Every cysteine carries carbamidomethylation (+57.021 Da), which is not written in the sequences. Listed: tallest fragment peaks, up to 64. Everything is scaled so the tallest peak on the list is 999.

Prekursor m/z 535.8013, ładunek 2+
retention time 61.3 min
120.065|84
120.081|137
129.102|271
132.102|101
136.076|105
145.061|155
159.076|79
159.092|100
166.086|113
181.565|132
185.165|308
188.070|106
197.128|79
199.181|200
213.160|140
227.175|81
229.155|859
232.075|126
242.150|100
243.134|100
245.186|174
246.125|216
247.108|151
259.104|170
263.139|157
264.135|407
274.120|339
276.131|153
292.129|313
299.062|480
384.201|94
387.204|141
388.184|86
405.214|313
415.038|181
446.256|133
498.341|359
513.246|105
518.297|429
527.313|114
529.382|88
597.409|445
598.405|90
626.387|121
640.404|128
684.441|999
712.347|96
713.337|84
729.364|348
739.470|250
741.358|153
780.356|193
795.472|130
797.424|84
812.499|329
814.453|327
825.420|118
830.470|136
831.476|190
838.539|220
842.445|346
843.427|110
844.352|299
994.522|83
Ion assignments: 132.102 [y1], 229.155 [y2], 498.341 [y4], 597.409 [y5], 684.441 [y6], 812.499 [y7], 145.061 [b2], 259.104 [b3], 729.364 [b7], 842.445 [b8], 795.472 [y7-17], 825.420 [b8-17], 814.453 [a8]
Interpretation: SGNQSVRLPL
Estimated probability: 0.99
Other candidates: none
Molecular formula: C45H79N15O15
Bonds covered: 8 of 9
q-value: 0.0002
Protein match: ATP-dependent 6-phosphofructokinase, liver type (PFKL, P17858)
Protein positions: 339-348
Species: Homo sapiens

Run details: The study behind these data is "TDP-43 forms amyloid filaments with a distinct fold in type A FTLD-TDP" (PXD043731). Organism(s): Homo sapiens. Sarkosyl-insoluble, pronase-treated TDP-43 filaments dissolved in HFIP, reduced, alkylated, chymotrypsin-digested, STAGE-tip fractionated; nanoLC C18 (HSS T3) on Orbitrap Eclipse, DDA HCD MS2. The proteins underwent chymotrypsin digestion. Fragmentation by HCD; spectra measured on Orbitrap Eclipse.